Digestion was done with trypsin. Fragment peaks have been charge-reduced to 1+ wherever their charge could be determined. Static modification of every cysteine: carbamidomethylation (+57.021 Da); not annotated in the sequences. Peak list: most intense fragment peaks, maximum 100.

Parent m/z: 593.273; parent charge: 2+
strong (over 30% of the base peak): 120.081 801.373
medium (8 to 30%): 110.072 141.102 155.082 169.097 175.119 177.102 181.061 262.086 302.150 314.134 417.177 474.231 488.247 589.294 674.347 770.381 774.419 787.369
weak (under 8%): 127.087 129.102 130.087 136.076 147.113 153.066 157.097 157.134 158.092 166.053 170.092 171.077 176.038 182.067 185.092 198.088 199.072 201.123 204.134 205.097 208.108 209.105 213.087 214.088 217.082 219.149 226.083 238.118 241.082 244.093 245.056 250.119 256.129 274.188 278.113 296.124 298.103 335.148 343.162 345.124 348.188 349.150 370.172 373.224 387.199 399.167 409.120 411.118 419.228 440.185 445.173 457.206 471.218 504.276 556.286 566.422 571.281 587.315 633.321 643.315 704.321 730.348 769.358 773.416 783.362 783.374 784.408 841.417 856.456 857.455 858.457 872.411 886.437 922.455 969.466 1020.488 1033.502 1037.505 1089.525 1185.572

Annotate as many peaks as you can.
y1 175.119; y4 488.247; y5 589.294; y6 704.321; y7 801.373; y8 872.411; y9 969.466; b2 217.082; b3 314.134; y1-NH3 158.092; y4-NH3 471.218; y5-H2O 571.281; y7-H2O 783.362; b2-H2O 199.072; b3-H2O 296.124; int SPA-H2O 238.118; int SPA 256.129

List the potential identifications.
(+42.01)-SSPAPDTPSER
ID confidence: 0.99